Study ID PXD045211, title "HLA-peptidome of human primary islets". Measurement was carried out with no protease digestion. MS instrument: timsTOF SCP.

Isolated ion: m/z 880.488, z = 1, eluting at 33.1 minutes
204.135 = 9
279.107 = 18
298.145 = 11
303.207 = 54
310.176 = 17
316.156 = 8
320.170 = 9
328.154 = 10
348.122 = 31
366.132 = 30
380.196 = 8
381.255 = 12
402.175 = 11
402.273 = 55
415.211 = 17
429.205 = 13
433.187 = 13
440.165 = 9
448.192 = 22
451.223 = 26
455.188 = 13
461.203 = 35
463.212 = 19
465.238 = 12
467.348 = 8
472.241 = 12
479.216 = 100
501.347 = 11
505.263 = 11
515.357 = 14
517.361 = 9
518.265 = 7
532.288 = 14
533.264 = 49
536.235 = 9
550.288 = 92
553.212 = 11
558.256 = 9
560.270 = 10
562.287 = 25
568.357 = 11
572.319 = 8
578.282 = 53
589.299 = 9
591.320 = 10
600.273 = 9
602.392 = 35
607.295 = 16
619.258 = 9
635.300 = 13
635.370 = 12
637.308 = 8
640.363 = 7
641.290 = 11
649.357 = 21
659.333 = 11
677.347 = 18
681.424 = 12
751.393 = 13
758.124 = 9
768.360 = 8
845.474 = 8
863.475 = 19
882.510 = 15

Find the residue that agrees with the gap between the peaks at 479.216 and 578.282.
Subtraction gives 99.066, which matches the residue mass of valine (V) (99.068).

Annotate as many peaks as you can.
204.135: y2, 298.145: int. DSL-H2O, 303.207: y3, 316.156: int. DSL, 366.132: b3, 402.273: y4, 451.223: a4, 461.203: b4-H2O, 479.216: b4, 515.357: y5, 550.288: a5, 560.270: b5-H2O, 578.282: b5, 602.392: y6, 649.357: a6, 659.333: b6-H2O, 677.347: b6

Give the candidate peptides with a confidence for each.
YDSLVVGK - 0.99

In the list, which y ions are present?
y2, y3, y4, y5 and y6.

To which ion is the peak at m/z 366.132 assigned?
The peak at m/z 366.132 is the ion b3, which here means the first 3 residues (YDS), charge 1+.

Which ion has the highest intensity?
m/z 479.216: b4, the first 4 residues (YDSL), charge 1+.

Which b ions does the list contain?
b3, b4, b5 and b6.